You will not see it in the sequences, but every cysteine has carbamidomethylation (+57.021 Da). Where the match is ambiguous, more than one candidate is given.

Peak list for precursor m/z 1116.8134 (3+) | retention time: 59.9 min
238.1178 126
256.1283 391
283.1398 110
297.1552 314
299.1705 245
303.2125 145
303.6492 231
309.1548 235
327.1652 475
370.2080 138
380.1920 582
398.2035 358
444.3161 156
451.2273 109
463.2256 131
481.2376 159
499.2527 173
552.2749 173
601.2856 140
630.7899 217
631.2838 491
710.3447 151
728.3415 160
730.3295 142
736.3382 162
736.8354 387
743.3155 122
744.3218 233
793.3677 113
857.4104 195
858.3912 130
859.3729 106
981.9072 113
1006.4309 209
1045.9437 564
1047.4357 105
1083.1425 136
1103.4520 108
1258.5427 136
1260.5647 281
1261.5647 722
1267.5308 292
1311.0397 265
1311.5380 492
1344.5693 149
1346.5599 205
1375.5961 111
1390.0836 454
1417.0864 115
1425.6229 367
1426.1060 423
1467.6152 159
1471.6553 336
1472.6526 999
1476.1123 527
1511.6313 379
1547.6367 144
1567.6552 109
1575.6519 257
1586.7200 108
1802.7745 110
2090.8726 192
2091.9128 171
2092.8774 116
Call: TPGAATASASGAAEDGACGCLPNPGTFEECHR(+0.98)K
Estimated probability: 0.65
Peak assignments: b(3)-H2O 238.1178 | b(3) 256.1283 | PGAA internal 297.1552 | a(4) 299.1705 | b(4)-H2O 309.1548 | b(4) 327.1652 | a(5) 370.2080 | b(5)-H2O 380.1920 | b(5) 398.2035 | b(6)-H2O 481.2376 | b(6) 499.2527 | b(7)-H2O 552.2749 | y(4) 601.2856 | y(10)^2 631.2838 | b(9)-H2O 710.3447 | y(5) 730.3295 | y(12)^2 736.8354 | y(13)^2 793.3677 | y(6) 859.3729 | y(16)^2 981.9072 | y(7) 1006.4309 | y(18)^2 1045.9437 | y(19)^2 1103.4520 | b(15) 1258.5427 | y(10) 1261.5647 | y(23)^2 1267.5308 | y(24)^2 1311.0397 | y(24)^2 M+1 1311.5380 | y(25)^2 1346.5599 | y(11) 1375.5961 | y(26)^2 1390.0836 | y(27)-NH3^2 1417.0864 | y(27)^2 1425.6229 | y(28)-NH3^2 1467.6152 | y(12) 1472.6526 | y(28)^2 1476.1123 | y(29)^2 1511.6313 | y(31)^2 1575.6519 | y(15) 1802.7745 | y(18) 2090.8726

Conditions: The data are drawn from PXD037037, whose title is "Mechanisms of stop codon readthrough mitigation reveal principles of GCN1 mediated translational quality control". Species listed for the study: Caenorhabditis elegans and Homo sapiens. Proteolytic enzyme: trypsin. Setup: Q Exactive HF, HCD.